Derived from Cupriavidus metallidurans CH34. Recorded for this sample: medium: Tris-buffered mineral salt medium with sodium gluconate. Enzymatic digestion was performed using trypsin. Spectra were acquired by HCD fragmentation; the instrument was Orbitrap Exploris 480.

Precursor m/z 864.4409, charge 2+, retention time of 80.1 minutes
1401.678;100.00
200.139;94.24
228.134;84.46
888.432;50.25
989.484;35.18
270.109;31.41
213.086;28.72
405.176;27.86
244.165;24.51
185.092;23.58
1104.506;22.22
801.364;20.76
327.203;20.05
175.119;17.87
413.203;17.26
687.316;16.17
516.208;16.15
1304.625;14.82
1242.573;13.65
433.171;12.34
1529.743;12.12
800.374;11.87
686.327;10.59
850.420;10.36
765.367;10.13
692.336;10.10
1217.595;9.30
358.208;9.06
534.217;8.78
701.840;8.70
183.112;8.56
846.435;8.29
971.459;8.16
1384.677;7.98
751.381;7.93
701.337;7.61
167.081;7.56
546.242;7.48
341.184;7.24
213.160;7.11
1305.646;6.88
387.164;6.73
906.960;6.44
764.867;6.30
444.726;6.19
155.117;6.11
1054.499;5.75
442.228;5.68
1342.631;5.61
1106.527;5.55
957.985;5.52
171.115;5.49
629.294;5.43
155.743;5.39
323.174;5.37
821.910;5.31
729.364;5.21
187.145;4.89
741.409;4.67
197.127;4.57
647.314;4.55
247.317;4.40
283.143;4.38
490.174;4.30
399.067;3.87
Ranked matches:
#1 NIVPSLDTPVC[+57.0215]QASAR	0.99
Modifications: carbamidomethylation on C11
Chemical formula: C72H122N22O25S
Monoisotopic mass: 1726.8672 Da
Precursor error: +0.0 ppm
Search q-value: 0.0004
Protein match: Thiol peroxidase (tpx, Q1LIT6)
Neutral mass: 1726.867 Da
Assigned peaks: 167.08 = internal PS-H2O; 175.12 = y1; 185.09 = internal PS; 197.13 = internal VP; 200.14 = a2; 213.16 = internal IV; 228.13 = b2; 327.20 = b3; 413.20 = internal PSLD; 444.73 = y8 2+; 692.34 = y13-H2O 2+; 701.34 = y13 2+; 701.84 = y13 2+ 13C; 888.43 = y8; 989.48 = y9; 1104.51 = y10; 1217.60 = y11; 1304.63 = y12; 1401.68 = y13